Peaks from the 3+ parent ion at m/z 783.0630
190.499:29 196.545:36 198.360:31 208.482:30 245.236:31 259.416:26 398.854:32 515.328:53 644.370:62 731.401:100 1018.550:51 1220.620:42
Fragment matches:
y(4)+: 515.328
y(5)+: 644.370
y(6)+: 731.401
y(9)+: 1018.550
Best candidate: LQATLDQTQQDSSSLSELQVR
How sure: 90%
Modifications: none | Molecular formula: C96H163N29O39 | Calculated mass: 2346.1663 Da | Precursor mass error: +0.4 ppm | Matched intensity: 51% | Taxon: Sparus aurata | Specificity: one end was not made by the enzyme

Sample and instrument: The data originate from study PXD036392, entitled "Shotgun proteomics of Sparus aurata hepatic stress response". Species: Sparus aurata. Peptides were generated by digestion with trypsin. Source instrument: Q Exactive.